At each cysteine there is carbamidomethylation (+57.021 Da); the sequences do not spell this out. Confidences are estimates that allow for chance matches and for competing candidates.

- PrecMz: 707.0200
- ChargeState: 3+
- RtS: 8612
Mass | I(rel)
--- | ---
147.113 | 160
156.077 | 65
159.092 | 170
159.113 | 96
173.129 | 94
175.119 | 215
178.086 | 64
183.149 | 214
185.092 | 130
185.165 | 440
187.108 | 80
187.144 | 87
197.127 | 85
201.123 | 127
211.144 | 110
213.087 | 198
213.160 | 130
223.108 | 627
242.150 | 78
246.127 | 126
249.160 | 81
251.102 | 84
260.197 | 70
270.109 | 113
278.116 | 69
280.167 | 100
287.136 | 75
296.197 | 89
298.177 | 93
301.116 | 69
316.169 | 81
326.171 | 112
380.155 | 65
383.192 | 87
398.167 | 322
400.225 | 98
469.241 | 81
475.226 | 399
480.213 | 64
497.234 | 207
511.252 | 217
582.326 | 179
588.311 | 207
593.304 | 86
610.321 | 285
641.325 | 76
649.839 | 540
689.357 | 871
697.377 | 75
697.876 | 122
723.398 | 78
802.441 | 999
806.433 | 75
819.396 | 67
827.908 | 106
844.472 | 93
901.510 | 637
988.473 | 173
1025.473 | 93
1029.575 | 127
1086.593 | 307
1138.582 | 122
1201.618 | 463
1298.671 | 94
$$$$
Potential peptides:
1) [Carbamyl]-ERSYELPDGQVITIGNER, 99%
Modified residues: carbamylation on the N-terminus; Elemental formula: C89H143N27O33; Mass error: +1.9 ppm; Bond coverage: 10 of 17; Protein's organism: Homo sapiens; Neutral mass: 2118.038 Da; Order not shown by the fragments: E1-L6, G15-E17
Fragment ions: 802.441 -> y7 | 689.357 -> y6 | 901.510 -> y8 | 223.108 -> int. SY-CO | 649.839 -> y12^2 | 1201.618 -> y11 | 185.165 -> int. VI-CO | 475.226 -> y4 | 398.167 -> int. PDGQ | 1086.593 -> y10 | 610.321 -> int. PDGQVI | 175.119 -> y1 | 183.149 -> int. LP-CO | 497.234 -> int. PDGQV | 588.311 -> y5 | 213.087 -> int. PD | 185.092 -> int. PD-CO | 213.160 -> int. VI | 1029.575 -> y9 | 697.876 -> y13-H2O^2 iso1 | 270.109 -> int. PDG | 326.171 -> int. LPD | 211.144 -> int. LP | 1298.671 -> y12 | 383.192 -> int. LPDG | 251.102 -> int. SY | 641.325 -> y12-NH3^2 | 697.377 -> y13-H2O^2 | 287.136 -> y2-NH3 | 301.116 -> int. DGQ | 156.077 -> b2-H2O^2

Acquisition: The sample was obtained from Homo sapiens. Conditions of this sample: strain: OVISE; material: cultured cells; genotype: ARID1A mutant with tet-inducible wild-type ARID1A; treatment: vehicle (DMSO); time: 96 h; medium: RPMI 1640 with 10% fetal calf serum. Note that fragmentation was by HCD.